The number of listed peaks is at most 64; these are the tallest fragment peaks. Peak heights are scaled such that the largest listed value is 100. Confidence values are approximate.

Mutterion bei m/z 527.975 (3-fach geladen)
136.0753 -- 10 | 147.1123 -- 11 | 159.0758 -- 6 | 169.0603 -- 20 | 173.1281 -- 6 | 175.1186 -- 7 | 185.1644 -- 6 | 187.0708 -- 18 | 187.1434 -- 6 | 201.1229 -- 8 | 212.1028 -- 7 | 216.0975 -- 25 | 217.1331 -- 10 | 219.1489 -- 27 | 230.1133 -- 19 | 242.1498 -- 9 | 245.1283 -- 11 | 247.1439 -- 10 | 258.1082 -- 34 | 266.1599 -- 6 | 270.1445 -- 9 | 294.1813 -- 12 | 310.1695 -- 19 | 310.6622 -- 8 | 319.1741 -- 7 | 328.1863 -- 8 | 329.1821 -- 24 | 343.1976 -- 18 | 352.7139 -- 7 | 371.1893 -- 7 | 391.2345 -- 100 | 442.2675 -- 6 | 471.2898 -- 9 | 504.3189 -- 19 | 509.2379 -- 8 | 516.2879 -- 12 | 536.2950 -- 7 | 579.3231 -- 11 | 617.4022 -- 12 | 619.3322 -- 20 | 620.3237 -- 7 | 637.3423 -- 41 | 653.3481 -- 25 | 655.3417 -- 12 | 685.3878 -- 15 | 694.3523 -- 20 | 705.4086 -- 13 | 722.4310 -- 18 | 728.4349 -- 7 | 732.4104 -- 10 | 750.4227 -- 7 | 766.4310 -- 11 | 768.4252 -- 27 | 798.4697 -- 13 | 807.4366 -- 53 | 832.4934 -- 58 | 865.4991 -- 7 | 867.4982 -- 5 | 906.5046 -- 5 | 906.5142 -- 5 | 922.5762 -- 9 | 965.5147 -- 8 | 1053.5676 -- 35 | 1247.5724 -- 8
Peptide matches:
  KHGVNTISQIIPFK - 0.99
PTMs: none
Elemental formula: C73H120N20O19
Explained intensity: 40%
Protein match: Ribosomal L1 domain-containing protein 1 (Rsl1d1, Q8BVY0)
Location: 119-132
Measured neutral mass: 1580.903 Da
Order not shown by the fragments: K1-H2, G3-N5, S8-Q9
What each peak is:
147.1123 y1+
294.1813 y2+
391.2345 y3+
504.3189 y4+
617.4022 y5+
832.4934 y7+
266.1599 b2+
536.2950 b5+
637.3423 b6+
319.1741 b6++
750.4227 b7+
965.5147 b9+
728.4349 y6-NH3+
619.3322 b6-H2O+
310.1695 b6-H2O++
310.6622 b6-NH3++
732.4104 b7-H2O+
722.4310 a7+
329.1821 int NTI
442.2675 int ISQI

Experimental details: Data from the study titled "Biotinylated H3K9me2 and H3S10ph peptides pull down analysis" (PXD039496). Taxonomy: Mus musculus. Sample details: strain: EGFP-SSC cell line; material: spermatogonial stem cell lysate; time: 48 h differentiation co-culture; extract: biotin-streptavidin peptide pull-down, on-bead digest. Digest: trypsin. Instrument: Orbitrap Fusion Lumos. Processing: isotope clusters collapsed and converted to charge 1; other peaks left as measured.